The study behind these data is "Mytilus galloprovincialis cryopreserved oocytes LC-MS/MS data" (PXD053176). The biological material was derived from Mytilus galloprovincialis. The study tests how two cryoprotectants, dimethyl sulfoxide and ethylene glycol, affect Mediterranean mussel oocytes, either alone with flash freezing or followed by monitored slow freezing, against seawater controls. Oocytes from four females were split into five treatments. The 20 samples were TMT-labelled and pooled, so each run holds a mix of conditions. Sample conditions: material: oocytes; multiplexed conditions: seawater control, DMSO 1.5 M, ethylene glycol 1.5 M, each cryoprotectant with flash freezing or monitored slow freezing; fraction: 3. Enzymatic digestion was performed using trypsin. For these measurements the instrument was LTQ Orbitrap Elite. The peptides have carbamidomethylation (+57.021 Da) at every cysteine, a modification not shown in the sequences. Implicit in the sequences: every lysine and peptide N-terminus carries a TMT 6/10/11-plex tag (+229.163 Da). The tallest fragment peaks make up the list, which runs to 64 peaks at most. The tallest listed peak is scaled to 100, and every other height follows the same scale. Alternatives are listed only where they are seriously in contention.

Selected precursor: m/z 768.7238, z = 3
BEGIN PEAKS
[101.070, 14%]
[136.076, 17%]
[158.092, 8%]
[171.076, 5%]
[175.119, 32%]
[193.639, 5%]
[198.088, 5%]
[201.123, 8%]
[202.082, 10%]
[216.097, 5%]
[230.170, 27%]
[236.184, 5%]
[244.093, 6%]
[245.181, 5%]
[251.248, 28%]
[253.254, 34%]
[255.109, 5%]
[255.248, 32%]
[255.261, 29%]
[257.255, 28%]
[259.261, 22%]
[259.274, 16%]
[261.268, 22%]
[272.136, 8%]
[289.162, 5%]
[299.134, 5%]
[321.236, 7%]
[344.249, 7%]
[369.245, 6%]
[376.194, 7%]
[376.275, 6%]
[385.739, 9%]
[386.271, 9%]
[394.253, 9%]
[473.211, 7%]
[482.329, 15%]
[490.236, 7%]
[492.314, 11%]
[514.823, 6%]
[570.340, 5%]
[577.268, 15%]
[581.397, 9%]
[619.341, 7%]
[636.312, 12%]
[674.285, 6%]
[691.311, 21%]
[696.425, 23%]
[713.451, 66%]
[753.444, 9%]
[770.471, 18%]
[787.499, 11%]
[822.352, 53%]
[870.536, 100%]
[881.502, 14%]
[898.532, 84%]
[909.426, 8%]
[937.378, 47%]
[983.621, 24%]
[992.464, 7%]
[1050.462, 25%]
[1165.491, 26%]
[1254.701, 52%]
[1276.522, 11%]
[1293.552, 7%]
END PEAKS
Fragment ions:
a6 870.536
b6 898.532
b4 713.451
y7 822.352
b9 1254.701
y8 937.378
y1 175.119
cleaved tag 230.170
y10 1165.491
y9 1050.462
b4-17 696.425
y6 691.311
b5 770.471
y5 577.268
b2-17 482.329
b6-17 881.502
Imm-Q 101.070
y11-17 1276.522
int(NS) 202.082
b3-17 581.397
b5-17 753.444
b5(2+) 385.739
b1 386.271
y2-17 272.136
y1-17 158.092
y3 376.194
b9-17(2+) 619.341
y4 490.236
y11 1293.552
y4-17 473.211
int(QD) 244.093
y6-17 674.285
b8(2+) 570.340
b1(2+) 193.639
int(QD-28) 216.097
y2 289.162
Best candidate: RIVN(+0.98)GQLQDIDMNSNSNR
Assignment confidence: 95%
Mods: deamidation on N4
Calculated monoisotopic mass: 2303.1491 Da
Precursor mass error: +0.2 ppm
Protein's organism: Mytilus galloprovincialis
Order not shown by the fragments: I2-N4